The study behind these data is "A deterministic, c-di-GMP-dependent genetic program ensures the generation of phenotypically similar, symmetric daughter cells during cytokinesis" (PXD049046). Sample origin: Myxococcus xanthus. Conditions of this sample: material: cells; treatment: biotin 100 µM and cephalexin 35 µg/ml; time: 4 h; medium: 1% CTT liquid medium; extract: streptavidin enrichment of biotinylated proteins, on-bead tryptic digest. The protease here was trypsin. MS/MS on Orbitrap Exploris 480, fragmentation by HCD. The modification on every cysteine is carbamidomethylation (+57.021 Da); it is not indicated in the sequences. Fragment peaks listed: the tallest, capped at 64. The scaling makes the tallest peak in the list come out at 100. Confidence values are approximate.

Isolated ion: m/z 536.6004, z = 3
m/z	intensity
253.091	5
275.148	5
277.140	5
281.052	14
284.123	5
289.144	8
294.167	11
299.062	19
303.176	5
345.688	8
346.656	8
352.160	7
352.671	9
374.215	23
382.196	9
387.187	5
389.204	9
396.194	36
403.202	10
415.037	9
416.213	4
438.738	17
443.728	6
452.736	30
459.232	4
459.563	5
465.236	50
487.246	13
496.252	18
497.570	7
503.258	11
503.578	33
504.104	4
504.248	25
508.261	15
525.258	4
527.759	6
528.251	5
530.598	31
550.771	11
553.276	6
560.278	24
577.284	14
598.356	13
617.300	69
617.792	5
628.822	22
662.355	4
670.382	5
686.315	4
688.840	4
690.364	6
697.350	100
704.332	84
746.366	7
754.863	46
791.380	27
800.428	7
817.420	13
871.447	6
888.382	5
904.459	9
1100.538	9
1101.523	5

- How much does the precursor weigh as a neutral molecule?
  1606.779 Da, where the mass equals 3 times (m/z − 1.00728).

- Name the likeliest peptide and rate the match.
  VDHRPGELSGGEAQR (prob. 99%)

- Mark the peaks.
  253.091 [internal-DH]; 284.123 [internal-PGE]; 294.167 [internal-HR]; 303.176 [y2+]; 352.160 [b3+]; 352.671 [y7++]; 374.215 [y3+]; 387.187 [b7-H2O++]; 396.194 [b7++]; 443.728 [b8-H2O++]; 452.736 [b8++]; 465.236 [y13+++]; 487.246 [b9-H2O++]; 496.252 [b9++]; 503.258 [y4+]; 503.578 [y14+++]; 508.261 [b4+]; 530.598 [prec-H2O+++]; 550.771 [y11++]; 553.276 [b11++]; 560.278 [y5+]; 617.300 [y6+]; 617.792 [b12++]; 628.822 [y12++]; 686.315 [y7-H2O+]; 688.840 [y13-NH3++]; 697.350 [y13++]; 704.332 [y7+]; 754.863 [y14++]; 791.380 [b7+]; 817.420 [y8+]; 904.459 [b8+]; 1100.538 [y11+]